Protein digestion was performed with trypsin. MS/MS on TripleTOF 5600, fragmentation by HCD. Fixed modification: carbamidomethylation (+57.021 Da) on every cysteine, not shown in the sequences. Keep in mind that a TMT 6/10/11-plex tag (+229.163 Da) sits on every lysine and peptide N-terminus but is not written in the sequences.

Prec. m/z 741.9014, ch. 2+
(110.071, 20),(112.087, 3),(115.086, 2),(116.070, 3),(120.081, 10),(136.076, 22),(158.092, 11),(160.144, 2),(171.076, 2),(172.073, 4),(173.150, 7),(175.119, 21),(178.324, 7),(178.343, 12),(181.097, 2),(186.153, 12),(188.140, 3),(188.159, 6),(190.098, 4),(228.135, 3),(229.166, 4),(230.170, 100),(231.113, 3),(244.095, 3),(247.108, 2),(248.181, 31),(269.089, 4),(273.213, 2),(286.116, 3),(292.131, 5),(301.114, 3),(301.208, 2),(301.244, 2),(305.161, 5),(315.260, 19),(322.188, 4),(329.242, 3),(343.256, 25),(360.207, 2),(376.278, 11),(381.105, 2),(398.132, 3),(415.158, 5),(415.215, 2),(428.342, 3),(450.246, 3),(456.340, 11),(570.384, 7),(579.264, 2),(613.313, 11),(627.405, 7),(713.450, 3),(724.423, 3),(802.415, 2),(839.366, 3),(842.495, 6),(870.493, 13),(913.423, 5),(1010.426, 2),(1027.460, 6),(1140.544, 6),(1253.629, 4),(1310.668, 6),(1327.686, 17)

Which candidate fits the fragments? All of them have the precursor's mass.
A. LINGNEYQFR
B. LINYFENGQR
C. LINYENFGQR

LINGNEYQFR, listed as A.

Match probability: 99%
Annotated peaks: 175.119 y1; 322.188 y2; 450.246 y3; 613.313 y4; 913.423 y7; 1027.460 y8; 1140.544 y9; 343.256 b1; 456.340 b2; 570.384 b3; 627.405 b4; 870.493 b6; 158.092 y1-NH3; 305.161 y2-NH3; 839.366 y6-NH3; 1010.426 y8-NH3; 724.423 b5-NH3; 315.260 a1; 428.342 a2; 842.495 a6; 286.116 int(NGN); 301.114 int(GNE); 415.158 int(NGNE); 112.087 immonium R-NH3; 120.081 immonium F; 136.076 immonium Y; 230.170 cleaved tag